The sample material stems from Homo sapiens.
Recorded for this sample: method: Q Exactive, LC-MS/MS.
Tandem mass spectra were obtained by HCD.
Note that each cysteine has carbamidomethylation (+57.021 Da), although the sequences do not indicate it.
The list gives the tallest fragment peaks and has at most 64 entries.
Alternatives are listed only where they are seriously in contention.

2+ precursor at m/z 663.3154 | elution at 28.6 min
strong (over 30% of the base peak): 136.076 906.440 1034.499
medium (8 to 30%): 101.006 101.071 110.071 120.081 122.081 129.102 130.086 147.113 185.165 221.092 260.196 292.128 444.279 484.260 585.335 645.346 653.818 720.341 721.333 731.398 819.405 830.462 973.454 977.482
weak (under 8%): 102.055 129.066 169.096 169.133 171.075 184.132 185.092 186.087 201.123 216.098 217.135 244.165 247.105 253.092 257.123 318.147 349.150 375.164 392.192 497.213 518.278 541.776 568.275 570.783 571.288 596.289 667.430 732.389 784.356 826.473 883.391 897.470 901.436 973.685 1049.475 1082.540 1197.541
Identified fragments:
* 147.113 = y1
* 260.196 = y2
* 518.278 = y4
* 720.341 = y6
* 819.405 = y7
* 906.440 = y8
* 977.482 = y9
* 1034.499 = y10
* 129.066 = b2
* 292.128 = b3
* 349.150 = b4
* 129.102 = y1-H2O
* 130.086 = y1-NH3
* 101.071 = a2
* 216.098 = int GAS
* 221.092 = int YG
* 102.055 = imm E
* 136.076 = imm Y
Candidate peptides:
1) GAYGASVSDEELK [very strong, 99%]
Modified residues: none | Molecular formula: C56H88N14O23 | Calculated mass: 1324.6147 Da | Mass error: +1.2 ppm | Explained intensity: 56% | Bonds covered: 9 of 12 | Source protein: MICOS complex subunit MIC19 (CHCHD3, Q9NX63) | Protein positions: 51-63 | Observed mass: 1324.616 Da